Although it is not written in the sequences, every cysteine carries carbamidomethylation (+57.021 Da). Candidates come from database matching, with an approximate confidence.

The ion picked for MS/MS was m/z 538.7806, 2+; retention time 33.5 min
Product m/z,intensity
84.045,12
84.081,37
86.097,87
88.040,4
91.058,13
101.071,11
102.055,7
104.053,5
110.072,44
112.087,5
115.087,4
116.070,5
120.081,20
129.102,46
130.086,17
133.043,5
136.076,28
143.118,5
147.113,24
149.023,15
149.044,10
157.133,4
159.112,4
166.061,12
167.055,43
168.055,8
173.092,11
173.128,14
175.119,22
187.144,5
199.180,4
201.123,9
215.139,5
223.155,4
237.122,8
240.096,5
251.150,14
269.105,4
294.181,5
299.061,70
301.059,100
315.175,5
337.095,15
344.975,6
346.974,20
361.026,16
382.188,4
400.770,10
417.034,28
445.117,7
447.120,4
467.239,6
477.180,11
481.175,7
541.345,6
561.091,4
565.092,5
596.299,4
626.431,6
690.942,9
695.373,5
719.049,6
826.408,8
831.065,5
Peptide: IHMVSSQFK
Match confidence: 99%
Not ruled out: none
Modified residues: none
Chemical formula: C48H77N13O13S
Calculated mass: 1075.5485 Da
Mass error: -1.7 ppm
Explained intensity: 36%
Backbone bonds with an ion: 5 of 8
From protein: Reticulon-like protein (A0A3Q0KD50)
Protein's organism: Schistosoma mansoni
Neutral mass: 1075.547 Da
Residues whose order the peaks leave open: I1-H2, S5-Q7
Fragment ions:
ion	m/z
imm Q-NH3	84.05
imm K-NH3	84.08
imm L/I	86.10
imm Q	101.07
imm M	104.05
imm H	110.07
imm F	120.08
y_1-H2O	129.10
y_1-NH3	130.09
y_1	147.11
a_2	223.16
b_2	251.15
y_2	294.18
b_3	382.19
y_5	596.30
y_6	695.37
y_7	826.41

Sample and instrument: The sample comes from Schistosoma mansoni. Sample details: material: male posterior third (back end); time: adult, 45 days after mouse infection; sex: male. Digestion was done with trypsin.